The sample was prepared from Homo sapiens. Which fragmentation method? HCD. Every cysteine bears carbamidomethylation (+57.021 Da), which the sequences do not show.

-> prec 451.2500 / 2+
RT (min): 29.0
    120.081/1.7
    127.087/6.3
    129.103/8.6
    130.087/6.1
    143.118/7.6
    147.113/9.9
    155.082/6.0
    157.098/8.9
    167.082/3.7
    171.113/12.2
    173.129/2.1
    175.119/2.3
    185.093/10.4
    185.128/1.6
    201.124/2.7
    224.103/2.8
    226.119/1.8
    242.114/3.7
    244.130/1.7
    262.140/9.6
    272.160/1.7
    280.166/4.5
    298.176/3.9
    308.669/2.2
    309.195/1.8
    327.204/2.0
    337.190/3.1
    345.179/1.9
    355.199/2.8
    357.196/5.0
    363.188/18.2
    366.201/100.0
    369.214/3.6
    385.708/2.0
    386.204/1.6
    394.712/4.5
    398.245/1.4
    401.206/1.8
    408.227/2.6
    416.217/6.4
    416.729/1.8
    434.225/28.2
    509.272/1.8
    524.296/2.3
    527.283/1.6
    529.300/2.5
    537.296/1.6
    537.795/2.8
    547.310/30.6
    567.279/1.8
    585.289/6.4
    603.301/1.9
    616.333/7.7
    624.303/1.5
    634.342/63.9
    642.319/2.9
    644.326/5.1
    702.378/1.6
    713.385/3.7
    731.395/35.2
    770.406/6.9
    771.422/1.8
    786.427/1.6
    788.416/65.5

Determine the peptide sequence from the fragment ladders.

Taking the precursor at m/z 451.2500 with its charge of 2+, we get a neutral mass of 900.485 Da.

Reading from the C-terminal end, the y series starts at water plus a proton (19.018):
y1 147.113: +128.095 = K
y2 262.140: +115.027 = D
y3 363.188: +101.048 = T
y4 434.225: +71.037 = A
y5 547.310: +113.085 = L/I
y6 634.342: +87.032 = S
y7 731.395: +97.053 = P
y8 788.416: +57.021 = G
From: last y ion; to: whole peptide (MH+); difference: 113.08 = L/I

b series | from N-terminus | start H+ (1.007):
b2 171.113: +170.106 = a gap that may be A + V, or G + L/I (this step gives no order)
b4 355.199: +184.086 = a gap that may be P + S (this step gives no order)

So the match is LGPSLATDK, and its mass works out to 900.492 Da. These steps cannot tell L from I.

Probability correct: 0.90
Fragment assignments: y1 (147.113) | y2 (262.140) | y3 (363.188) | y4 (434.225) | y5 (547.310) | y6 (634.342) | y7 (731.395) | y7 2+ (366.201) | y8 (788.416) | y8 2+ (394.712) | b2 (171.113) | b4 (355.199) | y1-H2O (129.103) | y1-NH3 (130.087) | y2-H2O (244.130) | y3-H2O (345.179) | y4-H2O (416.217) | y5-H2O (529.300) | y6-H2O (616.333) | y6-H2O 2+ (308.669) | y7-H2O (713.385) | y7-H2O 2+ (357.196) | y8-H2O (770.406) | y8-H2O 2+ (385.708) | b4-H2O (337.190) | a2 (143.118) | a4 (327.204) | int(GP-CO) (127.087) | int(GP) (155.082) | int(PS-CO) (157.098) | int(PS-H2O) (167.082) | int(SL-CO) (173.129) | int(PS) (185.093) | int(LA) (185.128) | int(SL) (201.124) | int(GPS-H2O) (224.103) | int(GPS) (242.114) | int(SLA) (272.160) | int(PSL-H2O) (280.166) | int(PSL) (298.176) | int(PSLA) (369.214) | int(LATD) (401.206) | int(PSLATD) (585.289)